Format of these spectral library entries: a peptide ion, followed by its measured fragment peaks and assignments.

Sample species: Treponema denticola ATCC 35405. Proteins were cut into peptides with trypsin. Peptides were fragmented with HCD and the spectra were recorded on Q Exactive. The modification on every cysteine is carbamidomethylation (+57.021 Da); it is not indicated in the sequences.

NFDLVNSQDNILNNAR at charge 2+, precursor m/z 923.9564
<pre>
pico m/z 120.08, int. 24 = imm(F)
pico m/z 129.10, int. 10
pico m/z 130.07, int. 8
pico m/z 136.08, int. 10
pico m/z 175.12, int. 19 = y1+
pico m/z 201.12, int. 12 = int DL-CO
pico m/z 214.12, int. 6 = int VN
pico m/z 216.10, int. 13 = int SQ
pico m/z 229.12, int. 11 = int DL
pico m/z 234.12, int. 43 = a2+
pico m/z 245.09, int. 26 = b2-NH3+
pico m/z 246.16, int. 10 = y2+
pico m/z 262.12, int. 100 = b2+
pico m/z 263.10, int. 6
pico m/z 318.11, int. 7
pico m/z 342.11, int. 7
pico m/z 343.17, int. 8
pico m/z 359.14, int. 12 = b3-H2O+
pico m/z 360.12, int. 15 = b3-NH3+
pico m/z 360.20, int. 12 = y3+
pico m/z 376.19, int. 7 = int FDL
pico m/z 377.15, int. 92 = b3+
pico m/z 457.21, int. 7 = y4-NH3+
pico m/z 474.24, int. 25 = y4+
pico m/z 490.23, int. 19 = b4+
pico m/z 570.30, int. 5 = y5-NH3+
pico m/z 587.33, int. 33 = y5+
pico m/z 700.41, int. 10 = y6+
pico m/z 797.43, int. 6 = y7-NH3+
pico m/z 814.45, int. 46 = y7+
pico m/z 929.48, int. 20 = y8+
pico m/z 1040.51, int. 6 = y9-NH3+
pico m/z 1057.54, int. 18 = y9+
pico m/z 1144.57, int. 34 = y10+
pico m/z 1241.59, int. 25 = y11-NH3+
pico m/z 1258.62, int. 76 = y11+
pico m/z 1340.66, int. 9 = y12-NH3+
pico m/z 1357.68, int. 35 = y12+
pico m/z 1470.77, int. 9 = y13+
pico m/z 1585.79, int. 10 = y14+
</pre>
Probability: 0.99